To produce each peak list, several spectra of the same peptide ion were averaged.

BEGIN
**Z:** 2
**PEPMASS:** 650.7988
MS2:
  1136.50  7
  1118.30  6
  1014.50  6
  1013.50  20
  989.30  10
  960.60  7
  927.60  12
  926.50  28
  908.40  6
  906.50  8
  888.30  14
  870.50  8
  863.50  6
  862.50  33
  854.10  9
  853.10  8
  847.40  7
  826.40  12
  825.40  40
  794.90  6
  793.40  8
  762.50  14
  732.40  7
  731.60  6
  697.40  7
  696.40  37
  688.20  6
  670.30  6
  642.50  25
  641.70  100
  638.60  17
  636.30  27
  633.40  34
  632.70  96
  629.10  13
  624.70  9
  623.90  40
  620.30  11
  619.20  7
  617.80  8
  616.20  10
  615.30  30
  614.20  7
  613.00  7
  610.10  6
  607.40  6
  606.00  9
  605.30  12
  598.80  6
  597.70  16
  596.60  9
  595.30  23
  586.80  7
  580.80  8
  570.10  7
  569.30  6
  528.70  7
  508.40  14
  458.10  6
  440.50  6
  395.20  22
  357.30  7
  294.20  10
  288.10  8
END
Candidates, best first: {"DGDSTETSLTFK": 0.99}
Calculated monoisotopic mass: 1299.5830 Da | Bonds covered: 8 of 11 | Protein match: GTPase-activating protein gyp2 (gyp2, O94711) | Position in protein: 590-601 | Order not fixed by the main ion series: D1-D3, F11-K12
Peak identities: 641.70 prec-H2O++ | 825.40 y7 | 696.40 y6 | 926.50 y8 | 595.30 y5 | 395.20 y3 | 1013.50 y9 | 888.30 b9-H2O | 508.40 y4 | 605.30 b6 | 927.60 y8 isotope | 826.40 y7 isotope | 294.20 y2 | 793.40 b8 | 906.50 b9 | 288.10 b3 | 1136.50 b11-H2O | 697.40 y6 isotope | 458.10 b5-H2O | 688.20 b7-H2O | 1014.50 y9 isotope | 908.40 y8-H2O

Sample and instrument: Sample organism: Schizosaccharomyces pombe. Precursors were fragmented using CID. The fragment scans are low resolution (about ±0.5 m/z).